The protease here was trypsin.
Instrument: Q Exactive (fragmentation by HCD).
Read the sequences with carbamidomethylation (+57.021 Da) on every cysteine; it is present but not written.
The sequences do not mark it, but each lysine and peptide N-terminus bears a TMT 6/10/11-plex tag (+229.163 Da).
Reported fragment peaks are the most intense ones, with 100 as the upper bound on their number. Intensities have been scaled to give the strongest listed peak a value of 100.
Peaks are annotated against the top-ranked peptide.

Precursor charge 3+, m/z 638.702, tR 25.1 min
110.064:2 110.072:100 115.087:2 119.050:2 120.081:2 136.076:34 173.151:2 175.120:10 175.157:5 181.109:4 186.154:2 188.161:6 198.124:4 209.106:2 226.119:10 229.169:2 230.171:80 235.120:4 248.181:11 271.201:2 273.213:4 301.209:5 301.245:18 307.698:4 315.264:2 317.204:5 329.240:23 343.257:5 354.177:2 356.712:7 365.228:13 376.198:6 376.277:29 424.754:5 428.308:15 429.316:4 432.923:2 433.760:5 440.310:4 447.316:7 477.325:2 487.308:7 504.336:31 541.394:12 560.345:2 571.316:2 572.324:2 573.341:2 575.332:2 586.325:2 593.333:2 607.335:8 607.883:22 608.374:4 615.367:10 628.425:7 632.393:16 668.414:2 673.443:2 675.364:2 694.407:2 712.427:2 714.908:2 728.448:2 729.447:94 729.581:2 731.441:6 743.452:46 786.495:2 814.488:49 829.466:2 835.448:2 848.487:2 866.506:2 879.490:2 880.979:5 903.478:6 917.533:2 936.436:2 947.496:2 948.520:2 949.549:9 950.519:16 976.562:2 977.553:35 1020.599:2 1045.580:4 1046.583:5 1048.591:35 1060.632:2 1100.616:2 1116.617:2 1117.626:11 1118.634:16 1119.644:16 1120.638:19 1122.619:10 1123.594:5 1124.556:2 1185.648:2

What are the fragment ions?
376.277,y(1) +K
504.336,y(2) +Q
632.393,y(3) +Q
729.447,y(4) +P
365.228,y(4)^2
866.506,y(5) +H
433.760,y(5)^2
1100.616,y(7) +YA
586.325,y(8)^2 +A
329.240,b(1) +V
428.308,b(2) +V
541.394,b(3) +L
628.425,b(4) +S
743.452,b(5) +D
814.488,b(6) +A
977.553,b(7) +Y
1048.591,b(8) +A
1185.648,b(9) +H
593.333,b(9)^2
487.308,y(2)-17
615.367,y(3)-17
712.427,y(4)-17
356.712,y(4)-17^2
301.245,a(1)
786.495,a(6)
1020.599,a(8)
181.109,internal-AH-28
198.124,internal-PQ-28
209.106,internal-AH
226.119,internal-PQ
235.120,internal-HP
354.177,internal-PQQ
110.072,H immonium
136.076,Y immonium
230.171,cleaved tag

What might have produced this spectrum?
VVLSDAYAHPQQK
Reliability: near certain

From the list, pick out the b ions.
b1, b2, b3, b4, b5, b6, b7, b8 and b9.